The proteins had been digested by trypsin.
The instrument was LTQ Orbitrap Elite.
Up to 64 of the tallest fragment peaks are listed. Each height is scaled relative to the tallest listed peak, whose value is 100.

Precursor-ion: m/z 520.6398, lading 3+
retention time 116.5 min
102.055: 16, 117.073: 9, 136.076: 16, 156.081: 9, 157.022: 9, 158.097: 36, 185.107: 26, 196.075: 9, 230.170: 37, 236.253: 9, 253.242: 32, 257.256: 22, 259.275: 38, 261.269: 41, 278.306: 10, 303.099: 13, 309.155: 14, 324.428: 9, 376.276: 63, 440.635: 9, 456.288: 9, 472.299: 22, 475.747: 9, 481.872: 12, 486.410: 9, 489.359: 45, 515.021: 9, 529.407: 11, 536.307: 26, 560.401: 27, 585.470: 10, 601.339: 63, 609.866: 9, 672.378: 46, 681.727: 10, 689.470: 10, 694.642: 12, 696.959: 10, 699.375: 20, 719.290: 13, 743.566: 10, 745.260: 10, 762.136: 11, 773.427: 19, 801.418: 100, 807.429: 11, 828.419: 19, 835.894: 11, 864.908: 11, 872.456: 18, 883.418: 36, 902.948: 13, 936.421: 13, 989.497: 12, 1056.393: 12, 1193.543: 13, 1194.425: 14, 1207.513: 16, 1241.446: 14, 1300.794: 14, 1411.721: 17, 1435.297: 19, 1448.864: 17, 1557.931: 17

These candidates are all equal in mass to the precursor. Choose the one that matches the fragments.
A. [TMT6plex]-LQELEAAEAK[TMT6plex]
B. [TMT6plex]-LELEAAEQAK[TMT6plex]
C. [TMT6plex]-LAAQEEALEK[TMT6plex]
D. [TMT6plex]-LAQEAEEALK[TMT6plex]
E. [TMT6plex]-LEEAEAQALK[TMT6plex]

Answer E: [TMT6plex]-LEEAEAQALK[TMT6plex]. Matched b and y ions: 1 for A, 2 for B, 1 for C, 3 for D and 8 for E.

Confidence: confident, 99%
Marked peaks:
801.418  b5
601.339  b3
376.276  y1
672.378  b4
489.359  y2
230.170  intact tag
560.401  y3
472.299  b2
773.427  a5
872.456  b6
102.055  imm(E)